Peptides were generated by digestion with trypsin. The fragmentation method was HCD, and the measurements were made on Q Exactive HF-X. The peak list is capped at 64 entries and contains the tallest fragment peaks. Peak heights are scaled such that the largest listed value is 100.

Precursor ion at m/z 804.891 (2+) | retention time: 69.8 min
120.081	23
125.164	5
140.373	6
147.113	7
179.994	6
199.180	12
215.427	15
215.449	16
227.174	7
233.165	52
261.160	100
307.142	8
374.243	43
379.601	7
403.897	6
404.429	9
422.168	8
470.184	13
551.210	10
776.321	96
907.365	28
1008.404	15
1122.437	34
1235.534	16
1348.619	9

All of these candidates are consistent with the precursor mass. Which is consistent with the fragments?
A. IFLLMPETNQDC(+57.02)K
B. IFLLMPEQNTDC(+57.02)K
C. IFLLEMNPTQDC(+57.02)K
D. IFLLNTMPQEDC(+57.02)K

IFLLNTMPQEDC(+57.02)K (D). A count of matched b and y ions gives 8 for A, 8 for B, 8 for C and 12 for D.

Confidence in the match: secure
Interpreted peaks: 147.113 = y1, 307.142 = y2, 422.168 = y3, 551.210 = y4, 776.321 = y6, 907.365 = y7, 1008.404 = y8, 1122.437 = y9, 1235.534 = y10, 1348.619 = y11, 261.160 = b2, 374.243 = b3, 233.165 = a2, 199.180 = int LL-CO, 227.174 = int LL, 470.184 = int PQED, 120.081 = Imm-F